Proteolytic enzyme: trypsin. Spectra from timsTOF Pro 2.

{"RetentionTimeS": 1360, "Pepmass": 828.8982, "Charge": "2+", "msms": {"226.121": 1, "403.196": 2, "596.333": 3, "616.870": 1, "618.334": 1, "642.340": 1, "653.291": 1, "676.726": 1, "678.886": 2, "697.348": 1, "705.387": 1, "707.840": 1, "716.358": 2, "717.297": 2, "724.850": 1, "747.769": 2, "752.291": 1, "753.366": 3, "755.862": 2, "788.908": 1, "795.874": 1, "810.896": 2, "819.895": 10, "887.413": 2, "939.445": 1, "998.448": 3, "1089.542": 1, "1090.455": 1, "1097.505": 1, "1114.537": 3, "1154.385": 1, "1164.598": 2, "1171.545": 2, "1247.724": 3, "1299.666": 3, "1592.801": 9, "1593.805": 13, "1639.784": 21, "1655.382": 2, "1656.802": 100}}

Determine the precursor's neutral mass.
Mass (neutral) 1655.782 Da, computed as (m/z − 1.00728) × 2.

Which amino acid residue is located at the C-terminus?
It is lysine (K).

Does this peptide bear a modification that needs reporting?
Yes: oxidation on M13.

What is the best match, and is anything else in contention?
ELDKGVQGLNHGM[+15.9949]DK - almost certain

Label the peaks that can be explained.
1656.802: prec, 819.895: prec-H2O²⁺, 998.448: y9-NH3, 753.366: b7-NH3, 1114.537: y10, 1299.666: y12, 755.862: b14²⁺, 1171.545: y11, 887.413: y8, 717.297: y6, 707.840: y13²⁺, 642.340: b6, 1097.505: y10-NH3

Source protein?
Suprabasin (SBSN, Q6UWP8), residues 82 to 96.

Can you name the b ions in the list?
b6 and b14.

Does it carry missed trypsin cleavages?
1, after K4.

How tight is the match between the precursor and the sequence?
The mass error is -7.2 ppm, as the calculated m/z is 828.9041.